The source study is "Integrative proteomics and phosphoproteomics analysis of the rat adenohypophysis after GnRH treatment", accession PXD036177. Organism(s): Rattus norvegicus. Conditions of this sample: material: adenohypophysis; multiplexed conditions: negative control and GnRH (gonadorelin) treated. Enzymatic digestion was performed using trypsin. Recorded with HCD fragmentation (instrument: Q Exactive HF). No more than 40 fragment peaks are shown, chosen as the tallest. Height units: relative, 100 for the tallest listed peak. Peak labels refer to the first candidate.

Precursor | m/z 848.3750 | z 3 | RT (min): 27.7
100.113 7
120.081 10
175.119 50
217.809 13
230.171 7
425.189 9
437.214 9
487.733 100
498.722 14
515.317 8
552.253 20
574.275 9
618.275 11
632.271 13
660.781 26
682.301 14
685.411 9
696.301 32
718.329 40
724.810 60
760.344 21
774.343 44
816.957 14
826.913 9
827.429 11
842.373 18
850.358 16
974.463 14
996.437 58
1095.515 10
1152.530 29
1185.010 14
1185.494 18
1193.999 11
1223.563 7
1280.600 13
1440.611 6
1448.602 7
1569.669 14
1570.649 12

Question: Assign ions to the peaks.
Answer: 175.119 (y1+ +R) | 437.214 (y3+ +FD) | 574.275 (y4+ +H) | 718.329 (y6+ +GS) | 425.189 (y7++ +M) | 996.437 (y8+ +F) | 498.722 (y8++) | 1095.515 (y9+ +V) | 1152.530 (y10+ +G) | 1223.563 (y11+ +A) | 1280.600 (y12+ +G) | 1440.611 (y13+ +C[+57.0215]) | 1569.669 (y14+ +E) | 515.317 (b2+ +[+229.1629]-RE) | 974.463 (b6+) | 487.733 (b6++) | 552.253 (b7++ +E) | 632.271 (b8++ +C[+57.0215]) | 660.781 (b9++ +G) | 696.301 (b10++ +A) | 1448.602 (b11+ +G) | 724.810 (b11++) | 774.343 (b12++ +V) | 1185.010 (b19++) | 842.373 (precursor-H2O+++) | 120.081 (F immonium) | 230.171 (intact tag)

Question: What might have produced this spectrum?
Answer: [+229.1629]-REC[+57.0215]PSDEC[+57.0215]GAGVFMGSHFDR 99%

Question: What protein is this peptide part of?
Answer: Ubiquitin-ribosomal protein eS31 fusion protein (Rps27a, P62982), residues 119 to 138; the same sequence is also encoded elsewhere (other genes: 2).

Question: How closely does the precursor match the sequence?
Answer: By calculation the m/z is 848.3736, which means an error of +1.6 ppm.

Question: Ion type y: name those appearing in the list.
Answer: y1, y3, y4, y6, y7, y8, y9, y10, y11, y12, y13 and y14.

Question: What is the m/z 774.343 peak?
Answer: The signal at m/z 774.343 is annotated b12++: the first 12 residues (RECPSDECGAGV), charge 2+.